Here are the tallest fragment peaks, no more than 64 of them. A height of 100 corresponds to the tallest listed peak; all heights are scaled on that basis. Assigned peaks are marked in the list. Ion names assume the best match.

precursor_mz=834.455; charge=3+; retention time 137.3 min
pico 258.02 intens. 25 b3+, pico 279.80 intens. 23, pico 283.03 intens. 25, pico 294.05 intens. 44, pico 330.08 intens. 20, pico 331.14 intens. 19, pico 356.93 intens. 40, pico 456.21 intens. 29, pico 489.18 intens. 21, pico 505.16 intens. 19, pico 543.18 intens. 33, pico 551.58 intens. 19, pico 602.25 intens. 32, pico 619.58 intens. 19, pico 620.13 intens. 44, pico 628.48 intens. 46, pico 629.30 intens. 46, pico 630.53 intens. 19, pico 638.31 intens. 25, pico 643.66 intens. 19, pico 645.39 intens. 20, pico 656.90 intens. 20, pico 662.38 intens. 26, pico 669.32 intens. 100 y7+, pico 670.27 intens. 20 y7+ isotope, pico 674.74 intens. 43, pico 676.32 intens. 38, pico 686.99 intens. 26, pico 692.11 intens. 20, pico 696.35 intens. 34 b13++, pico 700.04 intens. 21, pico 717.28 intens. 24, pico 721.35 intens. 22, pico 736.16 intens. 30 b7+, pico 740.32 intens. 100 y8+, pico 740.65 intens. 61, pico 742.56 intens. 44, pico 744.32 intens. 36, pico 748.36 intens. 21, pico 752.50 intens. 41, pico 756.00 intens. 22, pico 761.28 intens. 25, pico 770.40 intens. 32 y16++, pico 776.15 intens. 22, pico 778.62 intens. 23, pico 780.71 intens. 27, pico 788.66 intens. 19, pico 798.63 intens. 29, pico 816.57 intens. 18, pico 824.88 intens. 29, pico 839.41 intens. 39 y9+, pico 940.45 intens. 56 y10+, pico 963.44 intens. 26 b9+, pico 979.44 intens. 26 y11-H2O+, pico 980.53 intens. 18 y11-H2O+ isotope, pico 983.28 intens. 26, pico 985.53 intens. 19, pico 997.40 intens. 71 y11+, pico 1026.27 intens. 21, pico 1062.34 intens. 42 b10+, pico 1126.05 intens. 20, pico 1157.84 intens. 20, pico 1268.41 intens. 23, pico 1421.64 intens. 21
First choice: AGEIDYSKVVTLDLGTVAPSLAGPK
Conf.: high
Chemical formula: C112H185N27O37; Theoretical neutral mass: 2500.3425 Da; Explained intensity: 31%; Bond coverage: 10 of 24; Protein: Aconitate hydratase (acnA, Q0K8F1); Organism: Cupriavidus necator; Precursor neutral mass: 2500.343 Da; Order taken from the database: A1-E3, I4-S7, K8-V9, T11-D13, P19-K25

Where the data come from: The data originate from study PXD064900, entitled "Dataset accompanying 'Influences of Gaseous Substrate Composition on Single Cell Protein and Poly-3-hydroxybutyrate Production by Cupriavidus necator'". Sample origin: Cupriavidus necator H16. Cupriavidus necator was grown in bioreactors on different H2:CO2 gas ratios (1:1, 3:1, 8:1) to study single cell protein and PHB production. Cell pellets were sampled on days 0, 1 and 7 for label-free proteomics to compare protein expression across gas ratios and time. Conditions of this sample: strain: H16 (ATCC 17699); material: cell pellet; medium: defined minimal medium DSM 55 modified. The digesting enzyme was trypsin. Measured on Orbitrap Fusion Lumos. Expect fragment mass errors of up to 0.5 m/z.